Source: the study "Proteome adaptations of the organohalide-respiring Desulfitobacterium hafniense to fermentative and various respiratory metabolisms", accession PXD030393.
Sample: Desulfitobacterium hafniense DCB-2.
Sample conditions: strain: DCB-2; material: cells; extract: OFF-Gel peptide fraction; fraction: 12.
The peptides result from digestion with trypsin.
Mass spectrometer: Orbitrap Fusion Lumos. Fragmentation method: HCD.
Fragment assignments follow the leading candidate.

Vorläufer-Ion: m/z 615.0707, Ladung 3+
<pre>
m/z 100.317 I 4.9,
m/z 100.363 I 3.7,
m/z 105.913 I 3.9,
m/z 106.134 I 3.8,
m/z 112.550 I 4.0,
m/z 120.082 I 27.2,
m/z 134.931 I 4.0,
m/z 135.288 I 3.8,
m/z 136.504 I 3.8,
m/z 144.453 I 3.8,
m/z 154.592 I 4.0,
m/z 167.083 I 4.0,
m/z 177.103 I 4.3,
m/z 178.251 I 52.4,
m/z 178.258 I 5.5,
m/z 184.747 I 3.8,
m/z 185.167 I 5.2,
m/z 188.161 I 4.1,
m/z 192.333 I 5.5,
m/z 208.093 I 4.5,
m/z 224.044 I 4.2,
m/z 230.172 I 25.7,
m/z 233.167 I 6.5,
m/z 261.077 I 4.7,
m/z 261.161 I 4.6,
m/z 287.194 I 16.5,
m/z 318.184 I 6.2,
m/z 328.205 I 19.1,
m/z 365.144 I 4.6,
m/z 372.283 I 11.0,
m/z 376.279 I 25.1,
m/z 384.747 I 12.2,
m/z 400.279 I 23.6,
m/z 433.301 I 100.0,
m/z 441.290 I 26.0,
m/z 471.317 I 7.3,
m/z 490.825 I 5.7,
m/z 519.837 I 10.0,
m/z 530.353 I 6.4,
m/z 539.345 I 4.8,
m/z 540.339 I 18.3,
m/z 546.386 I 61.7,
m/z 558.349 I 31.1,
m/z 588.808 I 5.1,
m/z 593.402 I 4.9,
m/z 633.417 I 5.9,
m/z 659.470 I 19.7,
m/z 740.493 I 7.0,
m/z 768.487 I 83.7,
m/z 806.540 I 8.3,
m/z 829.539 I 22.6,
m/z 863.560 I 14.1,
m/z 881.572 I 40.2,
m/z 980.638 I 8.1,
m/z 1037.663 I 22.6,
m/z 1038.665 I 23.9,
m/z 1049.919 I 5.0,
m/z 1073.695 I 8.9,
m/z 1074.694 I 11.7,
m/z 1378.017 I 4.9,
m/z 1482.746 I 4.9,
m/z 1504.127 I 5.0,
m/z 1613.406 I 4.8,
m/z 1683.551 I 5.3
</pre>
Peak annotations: y1 +K(+229.16) 376.279, y2 +G 433.301, y3 +L 546.386, y4 +L 659.470, y5 +F 806.540, y6 +G 863.560, b3 +(+229.16)-AIG 471.317, b4 +S 558.349, b6 +PI 768.487, b7 +L 881.572, b8 +V 980.638, b9 +G 1037.663, b4-H2O 540.339, a4 530.353, a6 740.493, internal FL-CO 233.167, internal FL 261.161, internal GFL 318.184, imm(F) 120.082, intact tag 230.172, b9 iso1 1038.665
Rank 1: (+229.16)-AIGSPILVGFLLGK(+229.16) [confident, 99%]
PTMs: a TMT 6/10/11-plex tag on the N-terminus and a TMT 6/10/11-plex tag on K14; Monoisotopic mass: 1842.1748 Da; Precursor error: +8.4 ppm; Matched intensity: 60%; Source protein: Putative K(+)-stimulated pyrophosphate-energized sodium pump (hppA, B8FXV7); Position in protein: 570-583; Taxon: Desulfitobacterium hafniense; Precursor neutral mass: 1842.190 Da; Peptide ends: one end was not made by the enzyme